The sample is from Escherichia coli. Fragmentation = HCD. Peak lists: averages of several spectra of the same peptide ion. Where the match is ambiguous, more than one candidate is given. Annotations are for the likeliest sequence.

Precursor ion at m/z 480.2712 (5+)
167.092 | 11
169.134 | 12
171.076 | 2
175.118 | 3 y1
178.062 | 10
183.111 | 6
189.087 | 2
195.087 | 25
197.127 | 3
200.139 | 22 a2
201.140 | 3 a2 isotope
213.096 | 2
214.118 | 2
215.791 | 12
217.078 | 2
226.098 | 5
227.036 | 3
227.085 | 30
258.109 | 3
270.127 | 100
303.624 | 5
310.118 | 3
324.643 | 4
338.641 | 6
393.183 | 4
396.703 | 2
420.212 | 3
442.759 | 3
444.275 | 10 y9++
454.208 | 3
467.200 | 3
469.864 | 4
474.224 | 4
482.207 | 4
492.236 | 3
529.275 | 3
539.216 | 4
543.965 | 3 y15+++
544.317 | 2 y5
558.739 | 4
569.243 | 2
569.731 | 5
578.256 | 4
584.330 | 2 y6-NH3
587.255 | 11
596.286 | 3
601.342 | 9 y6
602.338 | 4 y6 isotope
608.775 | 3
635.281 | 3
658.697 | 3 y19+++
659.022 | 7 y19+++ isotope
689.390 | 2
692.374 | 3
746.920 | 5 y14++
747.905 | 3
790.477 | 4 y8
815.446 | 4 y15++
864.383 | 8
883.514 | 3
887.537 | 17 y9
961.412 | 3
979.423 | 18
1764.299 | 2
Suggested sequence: NIPVGSTVHNVEMK(+4.03)PGK(+4.03)GGQLAR, fairly confident
Bonds covered: 8 of 22; Source protein: Large ribosomal subunit protein uL2 (rplB, P60422); Species: Escherichia coli; Order not shown by the fragments: N1-V4, G5-V8, N10-K14, G16-K17, G19-A22